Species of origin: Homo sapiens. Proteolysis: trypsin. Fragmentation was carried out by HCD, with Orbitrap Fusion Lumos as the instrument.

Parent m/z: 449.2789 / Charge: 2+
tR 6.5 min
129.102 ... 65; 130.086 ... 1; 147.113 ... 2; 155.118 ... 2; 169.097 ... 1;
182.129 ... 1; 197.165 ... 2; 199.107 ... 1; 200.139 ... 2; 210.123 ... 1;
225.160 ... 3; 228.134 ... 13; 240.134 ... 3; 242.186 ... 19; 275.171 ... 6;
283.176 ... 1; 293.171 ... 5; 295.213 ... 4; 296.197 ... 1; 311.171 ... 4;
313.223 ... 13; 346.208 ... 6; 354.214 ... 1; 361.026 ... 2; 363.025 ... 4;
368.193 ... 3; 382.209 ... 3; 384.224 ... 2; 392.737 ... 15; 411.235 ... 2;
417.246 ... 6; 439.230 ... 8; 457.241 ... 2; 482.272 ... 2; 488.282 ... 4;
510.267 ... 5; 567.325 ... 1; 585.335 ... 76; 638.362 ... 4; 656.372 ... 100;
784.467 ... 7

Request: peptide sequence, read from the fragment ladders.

Since the precursor at m/z 449.2789 has charge 2+, its neutral mass is 896.543 Da.

Take water plus a proton (19.018) as the start and read the y series from the C-terminus:
y1 147.113: +128.095 = K
y ion 275.171: +128.058 = possibly Q, or A + G
y ion 346.208: +71.037 = A
y ion 417.246: +71.038 = A
y ion 488.282: +71.036 = A
y ion 585.335: +97.053 = P
y ion 656.372: +71.037 = A
y ion 784.467: +128.095 = K
Subtracting the last y ion from MH+: 113.08 = L/I

With a proton (1.007) as the starting point, the b ladder from the N-terminus reads:
b2 242.186: +241.179 = possibly K + L/I
b3 313.223: +71.037 = A

Reading, N- to C-terminus: LKAPAAA<128.058>K (unresolved stretches are given as masses). L stands for leucine or isoleucine, which have the same mass.

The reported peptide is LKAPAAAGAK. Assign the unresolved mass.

Gap 128.058 -> GA (128.059)
Whole peptide: calculated 896.544 Da, measured 896.543.

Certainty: high
Assignments: 656.372 y8, 585.335 y7, 129.102 y1-H2O, 242.186 b2, 392.737 y9++, 313.223 b3, 439.230 int. PAAAGA, 784.467 y9, 346.208 y4, 417.246 y5, 275.171 y3, 293.171 y7++, 488.282 y6, 311.171 int. APAA, 295.213 b3-H2O, 240.134 int. APA, 368.193 int. PAAAG, 225.160 b2-NH3, 384.224 y9-NH3++, 200.139 y2-H2O, 147.113 y1, 296.197 b3-NH3, 169.097 int. AP, 130.086 y1-NH3